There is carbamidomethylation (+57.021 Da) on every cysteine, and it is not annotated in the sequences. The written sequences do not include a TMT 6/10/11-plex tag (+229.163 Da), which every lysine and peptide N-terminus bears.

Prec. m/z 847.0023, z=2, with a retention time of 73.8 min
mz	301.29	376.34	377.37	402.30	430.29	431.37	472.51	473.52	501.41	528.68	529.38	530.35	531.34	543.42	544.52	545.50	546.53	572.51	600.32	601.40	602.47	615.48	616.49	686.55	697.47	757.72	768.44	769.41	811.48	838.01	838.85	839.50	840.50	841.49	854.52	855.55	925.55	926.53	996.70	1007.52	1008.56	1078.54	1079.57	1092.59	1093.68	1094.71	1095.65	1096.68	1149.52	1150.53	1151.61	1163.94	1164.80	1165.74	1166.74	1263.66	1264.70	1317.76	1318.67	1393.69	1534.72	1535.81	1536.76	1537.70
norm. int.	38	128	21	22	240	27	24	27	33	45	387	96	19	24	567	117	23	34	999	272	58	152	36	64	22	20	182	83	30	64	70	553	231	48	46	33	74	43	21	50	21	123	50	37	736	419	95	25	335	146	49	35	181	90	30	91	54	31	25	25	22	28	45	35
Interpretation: AEVAPAAPAAAPAK - 99%
Modifications: only the fixed ones | Formula: C71[13C]8H131N17[15N]2O21 | Theoretical neutral mass: 1691.9976 Da | Bond coverage: 11 of 13
Peak annotations:
ion	m/z
b1	301.29
y1	376.34
y1 M+1	377.37
a2	402.30
b2	430.29
b2 M+1	431.37
a3	501.41
b3	529.38
b3 M+1	530.35
y3	544.52
y3 M+1	545.50
a4	572.51
b4	600.32
b4 M+1	601.40
y4	615.48
y4 M+1	616.49
y5	686.55
b5	697.47
b6	768.44
b6 M+1	769.41
a7	811.48
p-H2O^2	838.01
b7	839.50
b7 M+1	840.50
y7	854.52
y8	925.55
y8 M+1	926.53
y9	996.70
b9	1007.52
b9 M+1	1008.56
b10	1078.54
b10 M+1	1079.57
y10	1093.68
y10 M+1	1094.71
b11	1149.52
b11 M+1	1150.53
y11	1164.80
y11 M+1	1165.74
y12	1263.66
y12 M+1	1264.70
b13	1317.76
b13 M+1	1318.67

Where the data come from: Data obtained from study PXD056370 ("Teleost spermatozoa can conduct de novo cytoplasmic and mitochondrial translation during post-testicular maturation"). The sample originates from Sparus aurata. Digestion protease: trypsin. The experiment used CID for fragmentation. Fragment tolerance: 0.5 m/z.